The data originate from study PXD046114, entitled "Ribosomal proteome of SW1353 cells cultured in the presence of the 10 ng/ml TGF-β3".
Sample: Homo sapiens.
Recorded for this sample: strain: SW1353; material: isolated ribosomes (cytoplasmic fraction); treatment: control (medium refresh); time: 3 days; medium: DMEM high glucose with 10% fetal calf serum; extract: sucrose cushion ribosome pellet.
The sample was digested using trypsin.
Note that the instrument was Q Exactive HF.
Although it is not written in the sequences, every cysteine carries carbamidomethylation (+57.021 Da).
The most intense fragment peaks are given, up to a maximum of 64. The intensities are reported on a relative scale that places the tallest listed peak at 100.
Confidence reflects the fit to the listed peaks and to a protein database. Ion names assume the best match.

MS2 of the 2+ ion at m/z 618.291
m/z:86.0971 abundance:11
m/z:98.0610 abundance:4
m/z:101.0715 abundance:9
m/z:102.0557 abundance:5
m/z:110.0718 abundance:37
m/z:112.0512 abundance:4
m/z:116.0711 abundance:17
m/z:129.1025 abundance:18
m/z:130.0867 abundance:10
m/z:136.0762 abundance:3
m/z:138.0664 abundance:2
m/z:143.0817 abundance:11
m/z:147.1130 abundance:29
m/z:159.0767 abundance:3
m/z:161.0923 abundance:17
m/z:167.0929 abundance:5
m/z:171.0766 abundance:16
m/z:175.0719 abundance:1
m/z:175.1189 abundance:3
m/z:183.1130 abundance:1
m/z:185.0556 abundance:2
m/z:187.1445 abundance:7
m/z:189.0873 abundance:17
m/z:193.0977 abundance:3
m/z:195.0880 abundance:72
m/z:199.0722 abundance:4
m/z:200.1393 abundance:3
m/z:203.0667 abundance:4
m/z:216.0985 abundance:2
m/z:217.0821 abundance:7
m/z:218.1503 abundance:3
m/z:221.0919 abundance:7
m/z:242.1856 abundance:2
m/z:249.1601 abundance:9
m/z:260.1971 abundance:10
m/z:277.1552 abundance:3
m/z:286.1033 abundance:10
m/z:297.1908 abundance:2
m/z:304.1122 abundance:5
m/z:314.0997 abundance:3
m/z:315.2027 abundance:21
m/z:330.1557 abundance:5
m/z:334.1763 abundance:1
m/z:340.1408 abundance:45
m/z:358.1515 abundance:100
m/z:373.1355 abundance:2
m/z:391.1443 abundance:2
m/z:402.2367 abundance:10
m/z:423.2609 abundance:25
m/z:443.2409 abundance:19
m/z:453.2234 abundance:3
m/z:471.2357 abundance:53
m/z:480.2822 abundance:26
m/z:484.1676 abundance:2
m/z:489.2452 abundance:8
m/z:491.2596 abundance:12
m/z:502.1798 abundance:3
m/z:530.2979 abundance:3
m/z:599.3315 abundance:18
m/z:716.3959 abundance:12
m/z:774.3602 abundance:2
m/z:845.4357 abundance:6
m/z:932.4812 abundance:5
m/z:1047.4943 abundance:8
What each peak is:
147.1130: y1 +K
218.1503: y2 +A
315.2027: y3 +P
402.2367: y4 +S
530.2979: y5 +Q
716.3959: y7 +VS
845.4357: y8 +E
932.4812: y9 +S
1047.4943: y10 +D
189.0873: b2 +ST
304.1122: b3 +D
391.1443: b4 +S
129.1025: y1-H2O
130.0867: y1-NH3
200.1393: y2-H2O
297.1908: y3-H2O
171.0766: b2-H2O
286.1033: b3-H2O
373.1355: b4-H2O
502.1798: b5-H2O
161.0923: a2
101.0715: Imm-Q
102.0557: Imm-E
Best match: STDSEVSQSPAK
Match probability: 0.99
PTMs: none | Formula: C49H82N14O23 | Share of listed intensity explained: 28% | Cleavages seen: 9 of 11 | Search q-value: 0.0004 | Measured neutral mass: 1234.567 Da | Order not fixed by the main ion series: S1-T2, V6-S7